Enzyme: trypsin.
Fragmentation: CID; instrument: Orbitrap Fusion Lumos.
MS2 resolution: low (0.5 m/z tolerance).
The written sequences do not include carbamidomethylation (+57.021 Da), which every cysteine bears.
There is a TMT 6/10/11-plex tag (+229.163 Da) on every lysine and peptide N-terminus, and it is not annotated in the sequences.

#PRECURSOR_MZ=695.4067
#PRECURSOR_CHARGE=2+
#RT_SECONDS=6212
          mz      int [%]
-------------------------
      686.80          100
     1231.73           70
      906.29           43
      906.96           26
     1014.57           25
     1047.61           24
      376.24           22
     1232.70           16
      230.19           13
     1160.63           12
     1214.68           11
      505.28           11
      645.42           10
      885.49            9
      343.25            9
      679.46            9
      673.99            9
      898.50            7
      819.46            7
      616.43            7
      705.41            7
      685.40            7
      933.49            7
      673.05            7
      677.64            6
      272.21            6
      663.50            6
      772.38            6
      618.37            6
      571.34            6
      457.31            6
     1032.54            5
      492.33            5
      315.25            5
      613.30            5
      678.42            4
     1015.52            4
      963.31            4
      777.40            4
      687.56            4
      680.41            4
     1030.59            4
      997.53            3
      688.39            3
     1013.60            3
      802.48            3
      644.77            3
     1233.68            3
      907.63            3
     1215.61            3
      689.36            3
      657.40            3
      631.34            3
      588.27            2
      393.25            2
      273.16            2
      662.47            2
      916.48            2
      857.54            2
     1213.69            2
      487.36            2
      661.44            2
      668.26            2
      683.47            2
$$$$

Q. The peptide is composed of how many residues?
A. It contains 8 residues.

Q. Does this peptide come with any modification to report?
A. Modifications to report: none.

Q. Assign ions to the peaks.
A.
y1: 376.24
y2: 505.28
y3: 618.37
y4: 705.41
y5: 819.46
y6: 933.49
y7: 1047.61
b1: 343.25
b2: 457.31
b3: 571.34
b4: 685.40
b5: 772.38
b6: 885.49
b7: 1014.57
y2-H2O: 487.36
y5-NH3: 802.48
y6-NH3: 916.48
y7-NH3: 1030.59
b4-NH3: 668.26
b7-NH3: 997.53
a1: 315.25
a4: 657.40
a6: 857.54
p-H2O^2: 686.80
b7 13C: 1015.52

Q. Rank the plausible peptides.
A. LNNNSIEK
Posterior probability: 99%

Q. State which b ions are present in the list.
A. b1, b2, b3, b4, b5, b6 and b7.